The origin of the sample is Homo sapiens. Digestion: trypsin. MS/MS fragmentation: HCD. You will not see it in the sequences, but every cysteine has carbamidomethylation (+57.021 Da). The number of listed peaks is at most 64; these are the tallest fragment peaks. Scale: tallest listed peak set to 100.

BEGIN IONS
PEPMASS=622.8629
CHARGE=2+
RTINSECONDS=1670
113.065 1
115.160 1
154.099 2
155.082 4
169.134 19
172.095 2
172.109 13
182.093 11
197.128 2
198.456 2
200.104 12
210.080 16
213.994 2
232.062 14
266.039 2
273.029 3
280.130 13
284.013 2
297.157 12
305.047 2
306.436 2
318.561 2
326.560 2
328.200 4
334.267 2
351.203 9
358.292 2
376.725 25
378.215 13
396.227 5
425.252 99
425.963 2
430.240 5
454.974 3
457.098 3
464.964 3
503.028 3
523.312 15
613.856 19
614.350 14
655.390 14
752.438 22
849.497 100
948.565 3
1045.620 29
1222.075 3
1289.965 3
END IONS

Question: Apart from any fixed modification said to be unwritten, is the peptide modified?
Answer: No modifications to list.

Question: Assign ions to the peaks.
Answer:
y4+ 430.240
y6+ +PK 655.390
y6++ 328.200
y7+ +P 752.438
y7++ 376.725
y8+ +P 849.497
y8++ 425.252
y9+ +V 948.565
y10+ +P 1045.620
y10++ 523.312
b2+ +QA 200.104
b3+ +P 297.157
b4+ +V 396.227
b2-H2O+ 182.093
b3-NH3+ 280.130
b4-H2O+ 378.215
a2+ 172.109
parent-H2O++ 613.856
parent-NH3++ 614.350
int. PV-CO 169.134
int. PV 197.128

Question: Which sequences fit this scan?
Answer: QAPVPPPKPASR (99%)

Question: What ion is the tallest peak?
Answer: The ion y8+ accounts for m/z 849.497: the last 8 residues (PPPKPASR), charge 1+.